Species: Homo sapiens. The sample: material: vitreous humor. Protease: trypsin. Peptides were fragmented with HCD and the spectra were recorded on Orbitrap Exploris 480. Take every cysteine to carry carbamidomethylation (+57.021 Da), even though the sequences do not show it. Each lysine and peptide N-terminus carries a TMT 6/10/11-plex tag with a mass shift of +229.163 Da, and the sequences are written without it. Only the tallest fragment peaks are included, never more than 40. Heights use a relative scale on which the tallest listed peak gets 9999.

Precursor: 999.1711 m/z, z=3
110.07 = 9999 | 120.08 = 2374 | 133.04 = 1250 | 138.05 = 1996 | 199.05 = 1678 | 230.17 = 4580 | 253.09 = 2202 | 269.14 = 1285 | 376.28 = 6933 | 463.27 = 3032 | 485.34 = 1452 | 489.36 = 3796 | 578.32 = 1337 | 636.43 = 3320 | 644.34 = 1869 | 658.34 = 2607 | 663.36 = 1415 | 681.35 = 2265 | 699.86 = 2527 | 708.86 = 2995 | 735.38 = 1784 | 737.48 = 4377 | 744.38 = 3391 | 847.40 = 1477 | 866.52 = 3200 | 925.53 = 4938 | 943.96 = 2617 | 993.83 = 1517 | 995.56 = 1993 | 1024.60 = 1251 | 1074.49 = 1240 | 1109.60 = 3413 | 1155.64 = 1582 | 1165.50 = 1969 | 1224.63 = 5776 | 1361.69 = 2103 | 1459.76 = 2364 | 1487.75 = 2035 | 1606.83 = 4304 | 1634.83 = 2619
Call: VRPEVDVMCTAFHDNEETFLK
How sure: secure, 99%
Next best: none close
Molecular formula: C126[13C]8H209N31[15N]2O40S2
Error: -2.3 ppm
Intensity explained: 87%
Bonds covered: 16 of 20
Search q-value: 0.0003
Protein match: Albumin (ALB, P02768)
Organism: Homo sapiens
Neutral mass: 2994.491 Da
Peptide ends: one end was not made by the enzyme
Order not fixed by the main ion series: V1-R2, P3-D6
Peak assignments: Imm-H (110.07); Imm-F (120.08); Imm-C(cam) (133.04); tag ion (230.17); internal HD (253.09); y1 (376.28); b6^2 (463.27); b2 (485.34); y2 (489.36); b8^2 (578.32); y3 (636.43); b9^2 (658.34); y9^2 (681.35); b10-18^2 (699.86); b10^2 (708.86); b11-18^2 (735.38); y4 (737.48); b11^2 (744.38); y5 (866.52); b6 (925.53); b14^2 (943.96); y6 (995.56); b7 (1024.60); y7 (1109.60); b8 (1155.64); y8 (1224.63); y9 (1361.69); a11 (1459.76); b11 (1487.75); a12 (1606.83); b12 (1634.83)